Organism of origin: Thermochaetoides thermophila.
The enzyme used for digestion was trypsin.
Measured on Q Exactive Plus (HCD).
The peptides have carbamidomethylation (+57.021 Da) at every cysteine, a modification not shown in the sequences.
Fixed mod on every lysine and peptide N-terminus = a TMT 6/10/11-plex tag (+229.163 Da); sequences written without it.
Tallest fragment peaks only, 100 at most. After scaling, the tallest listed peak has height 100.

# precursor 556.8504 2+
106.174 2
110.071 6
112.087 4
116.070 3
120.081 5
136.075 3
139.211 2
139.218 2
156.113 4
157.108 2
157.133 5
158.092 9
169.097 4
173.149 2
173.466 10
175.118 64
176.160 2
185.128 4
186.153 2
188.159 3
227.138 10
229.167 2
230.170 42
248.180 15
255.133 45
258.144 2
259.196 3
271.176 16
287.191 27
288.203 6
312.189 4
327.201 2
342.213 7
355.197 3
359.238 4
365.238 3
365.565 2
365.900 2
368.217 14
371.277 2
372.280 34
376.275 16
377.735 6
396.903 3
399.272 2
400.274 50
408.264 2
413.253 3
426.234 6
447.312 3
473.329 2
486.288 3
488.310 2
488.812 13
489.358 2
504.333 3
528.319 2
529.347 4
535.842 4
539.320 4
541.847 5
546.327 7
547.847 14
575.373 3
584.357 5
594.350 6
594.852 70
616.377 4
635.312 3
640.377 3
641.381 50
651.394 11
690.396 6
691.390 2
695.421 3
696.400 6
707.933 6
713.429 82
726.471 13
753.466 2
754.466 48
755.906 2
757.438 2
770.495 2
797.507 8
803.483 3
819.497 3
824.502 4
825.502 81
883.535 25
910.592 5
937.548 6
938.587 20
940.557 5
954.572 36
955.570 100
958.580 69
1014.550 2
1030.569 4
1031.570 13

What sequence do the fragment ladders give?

Precursor: m/z 556.8504; charge: 2+; neutral mass: 1111.686 Da.

Reading from the C-terminal end, the y series starts at water plus a proton (19.018):
y1 175.118: +156.100 = R
y2 288.203: +113.085 = L/I
y3 359.238: +71.035 = A
y5 529.347: +170.109 = perhaps A + V, or G + L/I (order unknown)
y6 616.377: +87.030 = S
y7 713.429: +97.052 = P
Last y -> MH+ (whole peptide): 399.26 = perhaps A + V, or G + L/I, after taking off the terminal +229.16 (order unknown)

b ladder, starting at 1.007 for a proton, read from the N-terminus:
b1 287.191: +286.184 = G with the terminal +229.16
b2 400.274: +113.083 = L/I
b4 584.357: +184.083 = perhaps P + S (order unknown)
b5 641.381: +57.024 = G
b6 754.466: +113.085 = L/I
b7 825.502: +71.036 = A
b8 938.587: +113.085 = L/I
(MH+ - H2O) less the final b ion: 156.10 = R

Peptide: GLPSGLAIR | calculated mass: 1111.692 Da. Telling L from I takes more than these masses.

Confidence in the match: confident
Peaks accounted for:
m/z 112.087: imm R-NH3
m/z 157.108: y1-H2O
m/z 157.133: internal LA-CO
m/z 158.092: y1-NH3
m/z 175.118: y1
m/z 185.128: internal LA
m/z 230.170: whole tag
m/z 258.144: internal SGL
m/z 259.196: a1
m/z 271.176: y2-NH3
m/z 287.191: b1
m/z 288.203: y2
m/z 342.213: y3-NH3
m/z 355.197: internal LPSG
m/z 359.238: y3
m/z 372.280: a2
m/z 400.274: b2
m/z 426.234: internal PSGLA
m/z 529.347: y5
m/z 539.320: internal PSGLAI
m/z 547.847: prec-H2O++
m/z 584.357: b4
m/z 616.377: y6
m/z 641.381: b5
m/z 695.421: y7-H2O
m/z 696.400: y7-NH3
m/z 713.429: y7
m/z 726.471: a6
m/z 754.466: b6
m/z 797.507: a7
m/z 825.502: b7
m/z 910.592: a8
m/z 938.587: b8